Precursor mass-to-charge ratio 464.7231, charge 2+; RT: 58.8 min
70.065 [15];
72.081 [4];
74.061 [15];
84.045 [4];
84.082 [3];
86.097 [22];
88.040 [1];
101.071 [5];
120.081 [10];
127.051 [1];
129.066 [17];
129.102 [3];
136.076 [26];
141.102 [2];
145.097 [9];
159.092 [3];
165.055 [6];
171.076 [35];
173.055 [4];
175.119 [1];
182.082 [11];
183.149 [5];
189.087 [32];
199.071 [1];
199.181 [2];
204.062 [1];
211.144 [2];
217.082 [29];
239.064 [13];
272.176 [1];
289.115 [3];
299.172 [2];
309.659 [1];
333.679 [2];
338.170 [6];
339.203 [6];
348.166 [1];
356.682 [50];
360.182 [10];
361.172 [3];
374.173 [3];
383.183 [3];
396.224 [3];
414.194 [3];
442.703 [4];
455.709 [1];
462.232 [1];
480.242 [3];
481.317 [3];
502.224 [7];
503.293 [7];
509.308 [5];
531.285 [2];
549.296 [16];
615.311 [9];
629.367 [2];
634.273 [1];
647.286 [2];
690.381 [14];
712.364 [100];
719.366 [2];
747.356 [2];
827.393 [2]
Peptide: SEPRHM[Oxidation]R (low, 60%)
Measured neutral mass: 927.432 Da
Annotation: P immonium at 70.065 | E-18 immonium at 84.045 | y1 at 175.119 | a2 at 189.087 | b2-18 at 199.071 | b2 at 217.082 | y5^2 at 356.682 | y4 at 615.311 | y5 at 712.364

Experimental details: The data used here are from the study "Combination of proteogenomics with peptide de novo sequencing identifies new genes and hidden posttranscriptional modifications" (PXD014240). Organism of origin: Sordaria macrospora. Sample conditions: strain: R19027 (wild type); genotype: wild type; genome: PRJNA391581; material: mycelium; time: 7 days; medium: BMM liquid medium; method: trypsin digestion, pH 8. Protein cleavage by trypsin.